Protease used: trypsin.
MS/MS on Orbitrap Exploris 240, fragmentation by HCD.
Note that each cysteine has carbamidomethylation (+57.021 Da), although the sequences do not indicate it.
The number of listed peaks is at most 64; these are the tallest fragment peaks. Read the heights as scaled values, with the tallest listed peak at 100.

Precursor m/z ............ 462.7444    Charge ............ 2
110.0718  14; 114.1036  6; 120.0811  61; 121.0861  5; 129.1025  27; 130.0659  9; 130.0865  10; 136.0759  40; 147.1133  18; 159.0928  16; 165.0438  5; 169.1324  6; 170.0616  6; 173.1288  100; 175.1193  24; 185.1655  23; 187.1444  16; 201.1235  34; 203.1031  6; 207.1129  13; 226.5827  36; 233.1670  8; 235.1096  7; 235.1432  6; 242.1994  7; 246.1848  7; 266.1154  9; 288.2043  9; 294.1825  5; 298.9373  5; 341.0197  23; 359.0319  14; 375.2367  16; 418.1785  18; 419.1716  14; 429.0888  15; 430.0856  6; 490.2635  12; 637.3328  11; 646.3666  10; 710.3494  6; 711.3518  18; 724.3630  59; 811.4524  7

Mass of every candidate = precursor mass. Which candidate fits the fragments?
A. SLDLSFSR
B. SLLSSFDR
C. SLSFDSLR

SLSFDSLR, labeled C. Matched b and y ions per candidate: 3 for A, 3 for B and 7 for C.

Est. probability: 99%
Fragment assignments: imm(F) at 120.08, imm(F) iso1 at 121.09, a2 at 173.13, y1 at 175.12, b2 at 201.12, internal SF-CO at 207.11, internal SF at 235.11, y2 at 288.20, y3 at 375.24, y4 at 490.26, y5 at 637.33, y6 at 724.36